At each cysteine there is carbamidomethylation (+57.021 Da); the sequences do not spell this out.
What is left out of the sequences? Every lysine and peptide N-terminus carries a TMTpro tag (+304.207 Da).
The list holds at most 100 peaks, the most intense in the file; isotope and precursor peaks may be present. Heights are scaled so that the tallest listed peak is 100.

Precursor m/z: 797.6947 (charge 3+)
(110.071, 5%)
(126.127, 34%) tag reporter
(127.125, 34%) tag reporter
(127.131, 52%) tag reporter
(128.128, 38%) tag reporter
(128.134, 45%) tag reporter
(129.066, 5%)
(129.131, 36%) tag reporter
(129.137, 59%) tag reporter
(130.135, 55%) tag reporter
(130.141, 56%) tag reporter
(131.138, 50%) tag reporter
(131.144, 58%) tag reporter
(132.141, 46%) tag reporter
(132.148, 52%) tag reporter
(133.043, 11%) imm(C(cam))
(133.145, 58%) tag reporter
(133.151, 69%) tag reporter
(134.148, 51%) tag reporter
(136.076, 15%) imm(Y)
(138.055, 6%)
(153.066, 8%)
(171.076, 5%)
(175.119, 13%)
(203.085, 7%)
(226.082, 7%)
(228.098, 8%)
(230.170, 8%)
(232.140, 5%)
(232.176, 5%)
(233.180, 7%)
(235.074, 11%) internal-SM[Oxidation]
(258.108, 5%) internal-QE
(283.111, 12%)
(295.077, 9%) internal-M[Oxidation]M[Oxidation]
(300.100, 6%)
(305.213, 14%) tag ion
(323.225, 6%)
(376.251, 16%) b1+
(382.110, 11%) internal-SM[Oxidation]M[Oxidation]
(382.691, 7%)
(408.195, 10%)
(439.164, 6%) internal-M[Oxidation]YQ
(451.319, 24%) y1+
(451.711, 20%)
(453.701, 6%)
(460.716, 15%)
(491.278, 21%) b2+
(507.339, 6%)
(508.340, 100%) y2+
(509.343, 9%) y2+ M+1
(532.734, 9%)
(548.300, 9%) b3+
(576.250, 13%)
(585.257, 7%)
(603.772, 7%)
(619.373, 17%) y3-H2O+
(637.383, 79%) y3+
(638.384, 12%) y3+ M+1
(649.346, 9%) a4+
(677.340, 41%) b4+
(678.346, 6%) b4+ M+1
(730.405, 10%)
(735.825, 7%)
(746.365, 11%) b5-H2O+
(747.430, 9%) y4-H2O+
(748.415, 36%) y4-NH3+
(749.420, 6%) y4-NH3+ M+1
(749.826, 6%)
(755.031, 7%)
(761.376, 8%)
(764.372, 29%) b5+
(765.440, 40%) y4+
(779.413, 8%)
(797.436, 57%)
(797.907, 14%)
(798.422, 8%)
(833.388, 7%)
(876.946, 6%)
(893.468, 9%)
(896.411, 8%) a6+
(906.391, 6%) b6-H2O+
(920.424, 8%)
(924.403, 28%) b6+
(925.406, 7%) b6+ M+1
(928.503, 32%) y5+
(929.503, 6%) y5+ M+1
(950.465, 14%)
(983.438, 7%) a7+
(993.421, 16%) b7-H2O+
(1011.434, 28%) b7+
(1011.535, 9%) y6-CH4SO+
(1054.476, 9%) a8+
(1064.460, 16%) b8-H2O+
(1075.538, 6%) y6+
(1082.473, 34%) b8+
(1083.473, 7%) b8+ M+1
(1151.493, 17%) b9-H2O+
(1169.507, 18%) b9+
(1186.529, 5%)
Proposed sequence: ADGESCSASM[Oxidation]M[Oxidation]YQEGK
Chance of being right: 0.99
Chemical formula: C84[13C]14H157N21[15N]4O37S3 | Precursor error: -2.6 ppm | Explained intensity: 81% | Bonds covered: 15 of 15 | Protein's organism: Homo sapiens | Observed mass: 2390.062 Da | Residues whose order the peaks leave open: none

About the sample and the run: Sample organism: Homo sapiens. Digestion: trypsin. MS/MS on Orbitrap Exploris 480, fragmentation by HCD.